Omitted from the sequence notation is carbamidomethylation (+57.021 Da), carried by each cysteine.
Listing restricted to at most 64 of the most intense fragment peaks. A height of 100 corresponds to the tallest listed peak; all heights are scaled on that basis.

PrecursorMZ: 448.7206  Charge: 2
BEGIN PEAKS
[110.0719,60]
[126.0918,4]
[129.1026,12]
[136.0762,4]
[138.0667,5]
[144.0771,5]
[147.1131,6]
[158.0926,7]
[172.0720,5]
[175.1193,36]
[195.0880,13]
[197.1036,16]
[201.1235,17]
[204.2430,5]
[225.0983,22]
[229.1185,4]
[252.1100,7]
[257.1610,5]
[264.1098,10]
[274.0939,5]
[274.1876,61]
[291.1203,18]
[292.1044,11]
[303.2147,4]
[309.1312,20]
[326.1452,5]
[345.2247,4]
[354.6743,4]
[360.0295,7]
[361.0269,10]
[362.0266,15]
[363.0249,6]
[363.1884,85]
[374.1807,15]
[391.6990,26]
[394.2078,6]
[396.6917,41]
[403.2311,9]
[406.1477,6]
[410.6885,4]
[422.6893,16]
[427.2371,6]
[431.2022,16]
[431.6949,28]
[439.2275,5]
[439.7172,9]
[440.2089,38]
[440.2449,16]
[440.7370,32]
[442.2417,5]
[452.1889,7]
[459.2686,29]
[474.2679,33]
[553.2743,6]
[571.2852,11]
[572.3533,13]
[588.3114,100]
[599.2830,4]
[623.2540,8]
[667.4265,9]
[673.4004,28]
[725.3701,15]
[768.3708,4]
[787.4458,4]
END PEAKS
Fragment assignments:
ion	m/z
y1 +R	175.1193
y2 +V	274.1876
y3 +E	403.2311
y4 +A	474.2679
y5 +N	588.3114
y6 +H	725.3701
y6++	363.1884
y7++ +G	391.6990
b2 +NG	172.0720
b3 +H	309.1312
b6 +NAE	623.2540
y1-NH3	158.0926
y2-NH3	257.1610
y5-NH3	571.2852
y6-NH3++	354.6743
b3-H2O	291.1203
b3-NH3	292.1044
b4-NH3	406.1477
a2	144.0771
parent-H2O++	439.7172
parent-NH3++	440.2089
int. GH	195.0880
int. EV-CO	201.1235
int. EV	229.1185
int. HN	252.1100
int. HNAE	452.1889
imm. H	110.0719
Peptide call: NGHNAEVR
Estimated confidence: firm
Lower-ranked matches: n/a
Modifications: none
Molecular formula: C35H57N15O13
Calculated monoisotopic mass: 895.4260 Da
Intensity explained: 59%
Backbone bonds with an ion: 7 of 7
Species: Homo sapiens
Precursor neutral mass: 895.427 Da
Peptide ends: one end was not made by the enzyme
Order taken from the database: none

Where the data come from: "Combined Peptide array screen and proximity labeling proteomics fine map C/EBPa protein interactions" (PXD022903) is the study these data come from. The material is from Homo sapiens. The sample: strain: NB4; material: cells; genotype: BirA* ligase only (control); extract: neutravidin pulldown of biotinylated proteins; method: BioID, label-free DDA, Q Exactive HF-X. Cleavage enzyme: trypsin. Precursor fragmentation: HCD.